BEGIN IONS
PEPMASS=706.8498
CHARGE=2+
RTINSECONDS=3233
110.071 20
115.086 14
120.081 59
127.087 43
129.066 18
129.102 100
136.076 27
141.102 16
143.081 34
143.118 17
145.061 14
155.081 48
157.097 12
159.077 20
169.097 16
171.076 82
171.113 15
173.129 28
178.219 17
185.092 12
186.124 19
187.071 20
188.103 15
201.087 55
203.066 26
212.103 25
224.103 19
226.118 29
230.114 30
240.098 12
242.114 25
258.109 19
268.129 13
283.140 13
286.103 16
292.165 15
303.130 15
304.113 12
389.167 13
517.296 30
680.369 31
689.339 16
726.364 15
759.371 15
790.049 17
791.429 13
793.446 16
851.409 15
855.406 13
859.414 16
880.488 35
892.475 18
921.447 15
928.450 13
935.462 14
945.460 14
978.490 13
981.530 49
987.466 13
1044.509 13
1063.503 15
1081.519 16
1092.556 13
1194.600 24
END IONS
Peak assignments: 136.076 [imm Y], 201.087 [y2-H2O], 203.066 [b2], 286.103 [b3-H2O], 304.113 [b3], 517.296 [y5], 680.369 [y6], 793.446 [y7], 880.488 [y8], 981.530 [y9], 1063.503 [b10-H2O], 1081.519 [b10], 1092.556 [y10-NH3], 1194.600 [b11]
Likeliest peptide: SDTQTSLYKGLEA - 99%
Modifications: none | Intensity explained: 25% | Bonds covered: 9 of 12 | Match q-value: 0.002 | Taxon: Homo sapiens | Order taken from the database: S1-D2, K9-G10, E12-A13

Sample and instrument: Source organism: Homo sapiens. Experimental condition: extract: HLA-I bound peptides (immunoprecipitation). Protease: none. Precursors were fragmented using HCD; instrument: Orbitrap Fusion Lumos.